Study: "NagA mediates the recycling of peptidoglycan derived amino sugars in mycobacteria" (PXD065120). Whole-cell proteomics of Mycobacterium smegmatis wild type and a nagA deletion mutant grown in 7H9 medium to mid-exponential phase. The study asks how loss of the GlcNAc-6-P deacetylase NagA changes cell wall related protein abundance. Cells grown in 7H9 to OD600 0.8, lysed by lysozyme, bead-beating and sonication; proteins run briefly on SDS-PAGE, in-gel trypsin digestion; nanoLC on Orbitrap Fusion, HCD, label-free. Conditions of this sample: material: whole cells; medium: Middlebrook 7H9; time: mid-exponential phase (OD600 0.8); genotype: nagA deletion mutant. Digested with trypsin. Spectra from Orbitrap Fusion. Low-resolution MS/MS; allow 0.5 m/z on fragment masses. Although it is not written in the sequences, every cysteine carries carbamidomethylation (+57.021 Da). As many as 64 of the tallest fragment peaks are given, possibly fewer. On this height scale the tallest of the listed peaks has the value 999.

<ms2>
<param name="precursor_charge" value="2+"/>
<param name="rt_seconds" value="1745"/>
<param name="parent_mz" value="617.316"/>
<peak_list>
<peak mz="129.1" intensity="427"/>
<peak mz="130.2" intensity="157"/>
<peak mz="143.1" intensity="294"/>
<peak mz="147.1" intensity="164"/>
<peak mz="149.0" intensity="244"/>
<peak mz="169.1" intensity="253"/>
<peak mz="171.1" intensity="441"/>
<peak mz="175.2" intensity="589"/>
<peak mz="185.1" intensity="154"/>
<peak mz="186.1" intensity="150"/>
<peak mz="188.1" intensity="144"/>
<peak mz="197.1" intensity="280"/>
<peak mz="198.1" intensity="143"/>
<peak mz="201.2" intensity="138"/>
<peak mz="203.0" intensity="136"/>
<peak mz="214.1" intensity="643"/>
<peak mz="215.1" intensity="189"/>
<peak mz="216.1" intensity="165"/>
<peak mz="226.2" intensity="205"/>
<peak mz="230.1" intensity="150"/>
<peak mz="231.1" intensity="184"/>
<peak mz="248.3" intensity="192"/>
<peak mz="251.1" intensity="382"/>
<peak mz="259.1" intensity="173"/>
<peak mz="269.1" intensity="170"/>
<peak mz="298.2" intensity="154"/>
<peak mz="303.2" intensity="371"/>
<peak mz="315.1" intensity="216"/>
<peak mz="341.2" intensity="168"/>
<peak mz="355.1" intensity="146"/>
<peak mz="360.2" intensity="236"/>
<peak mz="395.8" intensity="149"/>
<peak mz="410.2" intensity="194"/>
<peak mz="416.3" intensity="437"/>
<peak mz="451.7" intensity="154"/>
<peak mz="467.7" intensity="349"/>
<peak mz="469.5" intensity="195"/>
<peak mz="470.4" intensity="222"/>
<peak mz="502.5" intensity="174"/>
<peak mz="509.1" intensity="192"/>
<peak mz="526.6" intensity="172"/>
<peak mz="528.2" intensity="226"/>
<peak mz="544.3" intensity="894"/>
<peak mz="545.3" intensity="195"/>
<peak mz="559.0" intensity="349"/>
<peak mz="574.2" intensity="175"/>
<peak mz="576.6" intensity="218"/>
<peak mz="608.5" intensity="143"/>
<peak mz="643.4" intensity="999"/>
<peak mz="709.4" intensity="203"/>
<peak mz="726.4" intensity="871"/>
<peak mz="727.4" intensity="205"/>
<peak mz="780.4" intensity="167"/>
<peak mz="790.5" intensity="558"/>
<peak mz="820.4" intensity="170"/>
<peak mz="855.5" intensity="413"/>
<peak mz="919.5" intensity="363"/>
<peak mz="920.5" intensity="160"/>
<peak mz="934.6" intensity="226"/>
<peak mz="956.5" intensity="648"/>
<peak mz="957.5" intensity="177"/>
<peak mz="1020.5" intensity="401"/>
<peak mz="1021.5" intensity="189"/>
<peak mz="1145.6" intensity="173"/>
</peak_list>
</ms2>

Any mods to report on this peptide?
Yes, the peptide has oxidation on M5.

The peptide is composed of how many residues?
10 residues.

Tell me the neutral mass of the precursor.
The neutral mass is 1232.617 Da, from (m/z − 1.00728) × 2.

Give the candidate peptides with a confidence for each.
VNTEM[Oxidation]VQLQR
P(correct): 0.99
Other possibilities: -

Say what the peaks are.
175.2 y1 +R
303.2 y2 +Q
416.3 y3 +L
544.3 y4 +Q
643.4 y5 +V
790.5 y6 +M[Oxidation]
395.8 y6++
919.5 y7 +E
1020.5 y8 +T
214.1 b2 +VN
315.1 b3 +T
197.1 b2-NH3
298.2 b3-NH3
574.2 b5-NH3
608.5 precursor-H2O++
545.3 y4 iso1
920.5 y7 iso1
1021.5 y8 iso1

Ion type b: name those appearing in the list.
b2 and b3.

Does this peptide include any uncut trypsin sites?
No.